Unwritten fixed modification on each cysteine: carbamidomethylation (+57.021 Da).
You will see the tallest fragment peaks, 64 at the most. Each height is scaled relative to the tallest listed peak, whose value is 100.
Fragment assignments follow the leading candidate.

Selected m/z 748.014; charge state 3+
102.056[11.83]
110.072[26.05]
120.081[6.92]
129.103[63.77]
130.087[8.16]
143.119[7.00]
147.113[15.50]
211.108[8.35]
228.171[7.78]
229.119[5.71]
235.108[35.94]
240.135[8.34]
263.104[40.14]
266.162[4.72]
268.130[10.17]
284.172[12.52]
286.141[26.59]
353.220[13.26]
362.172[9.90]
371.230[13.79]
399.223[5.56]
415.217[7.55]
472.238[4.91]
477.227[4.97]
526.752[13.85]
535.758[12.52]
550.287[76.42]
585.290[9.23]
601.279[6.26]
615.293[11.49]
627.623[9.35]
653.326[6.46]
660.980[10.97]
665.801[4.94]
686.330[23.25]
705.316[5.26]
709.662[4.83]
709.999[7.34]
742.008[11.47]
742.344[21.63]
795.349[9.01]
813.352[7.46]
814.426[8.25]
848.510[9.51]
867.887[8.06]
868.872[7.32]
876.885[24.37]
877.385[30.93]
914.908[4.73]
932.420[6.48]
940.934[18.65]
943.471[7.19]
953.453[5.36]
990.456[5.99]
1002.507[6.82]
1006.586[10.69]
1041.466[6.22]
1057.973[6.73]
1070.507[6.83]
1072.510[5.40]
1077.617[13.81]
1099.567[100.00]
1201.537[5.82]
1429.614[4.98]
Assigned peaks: 147.11 [y1], 284.17 [y2], 415.22 [y3], 615.29 [y5], 686.33 [y6], 814.43 [y7], 943.47 [y8], 472.24 [y8^2], 1072.51 [y9], 1201.54 [y10], 601.28 [y10^2], 665.80 [y11^2], 795.35 [y13^2], 876.89 [y14^2], 940.93 [y15^2], 627.62 [y15^3], 990.46 [y16^2], 263.10 [b2], 362.17 [b3], 653.33 [b5], 813.35 [b6], 1041.47 [b8], 129.10 [y1-H2O], 130.09 [y1-NH3], 266.16 [y2-H2O], 867.89 [y14-H2O^2], 932.42 [y15-NH3^2], 235.11 [a2], 742.01 [precursor-H2O^3], 742.34 [precursor-NH3^3], 102.06 [imm E], 110.07 [imm H], 120.08 [imm F], 877.39 [y14^2 isotope]
Likeliest peptide: DFVKYCVEEEEKAAEMHK (prob. 0.99)
Modified residues: only the fixed ones | Explained intensity: 53% | Backbone bonds with an ion: 15 of 17 | Protein match: General transcription factor II-I (GTF2I, P78347) | Position in protein: 75-92 | Protein's organism: Homo sapiens | Order not shown by the fragments: D1-F2, A14-E15

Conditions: The biological material was derived from Homo sapiens. Sample details: extract: whole proteome; method: triplex SILAC (light/medium/heavy), basic reversed-phase fractionation, Q Exactive; silac mix: light DMSO, medium lenalidomide 1 uM, heavy lenalidomide 10 uM; fraction: 13. Proteins were proteolysed with trypsin. Precursors were fragmented using HCD.